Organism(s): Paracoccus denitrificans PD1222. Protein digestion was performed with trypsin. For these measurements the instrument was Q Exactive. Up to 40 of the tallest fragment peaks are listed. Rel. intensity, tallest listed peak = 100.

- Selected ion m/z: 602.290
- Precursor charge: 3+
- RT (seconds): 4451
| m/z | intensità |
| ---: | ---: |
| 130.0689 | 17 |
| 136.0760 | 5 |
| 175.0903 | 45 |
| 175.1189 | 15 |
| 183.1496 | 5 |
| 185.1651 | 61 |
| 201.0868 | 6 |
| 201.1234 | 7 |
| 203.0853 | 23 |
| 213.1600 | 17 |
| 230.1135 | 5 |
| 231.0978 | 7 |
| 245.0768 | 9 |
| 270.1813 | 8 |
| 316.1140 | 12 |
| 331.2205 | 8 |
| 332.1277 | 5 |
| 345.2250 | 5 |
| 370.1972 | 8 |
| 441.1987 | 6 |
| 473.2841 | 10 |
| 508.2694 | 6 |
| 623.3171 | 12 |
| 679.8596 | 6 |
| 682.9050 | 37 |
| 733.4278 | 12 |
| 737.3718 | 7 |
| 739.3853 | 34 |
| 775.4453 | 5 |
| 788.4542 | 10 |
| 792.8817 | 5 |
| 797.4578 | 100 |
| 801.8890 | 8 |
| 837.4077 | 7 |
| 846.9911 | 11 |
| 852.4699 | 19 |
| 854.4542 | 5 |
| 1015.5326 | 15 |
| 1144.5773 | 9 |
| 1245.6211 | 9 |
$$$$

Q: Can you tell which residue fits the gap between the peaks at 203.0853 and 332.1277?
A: Observed difference: 129.0424. Matching residue: glutamate (E). Residue mass: 129.0426.

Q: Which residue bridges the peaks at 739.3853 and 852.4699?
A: The gap equals 113.0846 and corresponds to leucine or isoleucine (L/I), which has a residue mass of 113.0841.

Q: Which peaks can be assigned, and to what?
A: a2 (175.0903) | y6 (739.3853) | b2 (203.0853) | y7 (852.4699) | y1 (175.1189) | y8 (1015.5326) | y10^2+ (623.3171) | int AED (316.1140) | y4 (473.2841) | y10 (1245.6211) | y9 (1144.5773) | int ED (245.0768) | y6^2+ (370.1972) | y13^2+ (801.8890) | y12^2+ (737.3718) | y14^2+ (837.4077) | int TE (231.0978) | y8^2+ (508.2694) | y11^2+ (679.8596) | int AE (201.0868) | y3 (345.2250) | b3 (332.1277) | y13-18^2+ (792.8817) | imm(Y) (136.0760)

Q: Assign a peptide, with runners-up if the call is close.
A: {"MAEDLTEYLHEQGIR": "99%"}

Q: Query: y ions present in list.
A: y1, y3, y4, y6, y7, y8, y9, y10, y11, y12, y13 and y14.

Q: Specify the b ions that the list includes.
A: b2 and b3.